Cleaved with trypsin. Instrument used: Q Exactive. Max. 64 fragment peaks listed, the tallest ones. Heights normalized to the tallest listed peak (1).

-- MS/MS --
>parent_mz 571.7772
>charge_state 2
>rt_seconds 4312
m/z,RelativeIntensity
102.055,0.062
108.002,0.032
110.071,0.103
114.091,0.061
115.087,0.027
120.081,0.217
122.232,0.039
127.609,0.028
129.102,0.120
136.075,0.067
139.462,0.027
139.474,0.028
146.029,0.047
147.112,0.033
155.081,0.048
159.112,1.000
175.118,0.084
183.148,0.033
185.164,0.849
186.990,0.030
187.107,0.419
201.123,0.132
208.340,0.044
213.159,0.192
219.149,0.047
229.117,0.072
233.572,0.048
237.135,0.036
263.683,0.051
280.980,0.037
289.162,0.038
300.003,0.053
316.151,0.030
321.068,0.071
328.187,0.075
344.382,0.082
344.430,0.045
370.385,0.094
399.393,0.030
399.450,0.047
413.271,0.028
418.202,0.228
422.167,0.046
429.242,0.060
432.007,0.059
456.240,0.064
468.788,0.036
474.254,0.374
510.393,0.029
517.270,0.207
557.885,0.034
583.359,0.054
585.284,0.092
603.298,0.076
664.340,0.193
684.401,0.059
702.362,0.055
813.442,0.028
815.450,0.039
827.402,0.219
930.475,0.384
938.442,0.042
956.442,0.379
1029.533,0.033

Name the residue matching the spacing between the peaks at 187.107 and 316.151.
A residue mass of 129.043, that of glutamate (E), matches the observed gap of 129.044.

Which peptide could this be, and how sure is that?
SVEYFVEGGR 99%

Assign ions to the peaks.
- y1, 175.118
- y3, 289.162
- y4, 418.202
- y5, 517.270
- y6, 664.340
- y7, 827.402
- y8, 956.442
- b2, 187.107
- b3, 316.151
- y8-H2O, 938.442
- a2, 159.112
- int. VE-CO, 201.123
- int. VE, 229.117
- imm E, 102.055
- imm F, 120.081
- imm Y, 136.075

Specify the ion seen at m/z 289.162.
m/z 289.162 corresponds to y3, i.e. the last 3 residues (GGR), charge 1+.

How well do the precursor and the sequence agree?
The mass error is -0.5 ppm, as the calculated m/z is 571.7775.

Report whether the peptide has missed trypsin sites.
None were missed.